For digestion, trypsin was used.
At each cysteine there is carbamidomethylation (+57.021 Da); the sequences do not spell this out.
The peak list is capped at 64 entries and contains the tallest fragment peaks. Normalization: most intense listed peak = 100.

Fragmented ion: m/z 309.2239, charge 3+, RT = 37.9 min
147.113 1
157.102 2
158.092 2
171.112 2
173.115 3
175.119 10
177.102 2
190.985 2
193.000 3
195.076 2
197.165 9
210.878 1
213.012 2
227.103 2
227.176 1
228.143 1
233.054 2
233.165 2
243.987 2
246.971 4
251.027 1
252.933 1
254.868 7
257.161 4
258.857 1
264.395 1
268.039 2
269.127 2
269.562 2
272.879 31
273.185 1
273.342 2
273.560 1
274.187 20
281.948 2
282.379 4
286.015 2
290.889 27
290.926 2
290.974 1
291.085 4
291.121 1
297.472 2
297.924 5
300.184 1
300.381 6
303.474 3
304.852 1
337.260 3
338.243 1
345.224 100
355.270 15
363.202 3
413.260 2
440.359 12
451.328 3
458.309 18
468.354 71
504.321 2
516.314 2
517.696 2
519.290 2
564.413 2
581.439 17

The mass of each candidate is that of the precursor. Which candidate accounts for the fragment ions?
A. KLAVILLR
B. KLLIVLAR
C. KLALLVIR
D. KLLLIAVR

D, KLLLIAVR.

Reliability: 0.99
Peaks accounted for: 345.224 y3 | 468.354 b4 | 274.187 y2 | 458.309 y4 | 581.439 b5 | 355.270 b3 | 440.359 a4 | 175.119 y1 | 257.161 y2-NH3 | 337.260 b3-H2O | 173.115 y3^2 | 451.328 b4-NH3 | 158.092 y1-NH3 | 564.413 b5-NH3 | 171.112 internal AV | 338.243 b3-NH3 | 227.176 internal LL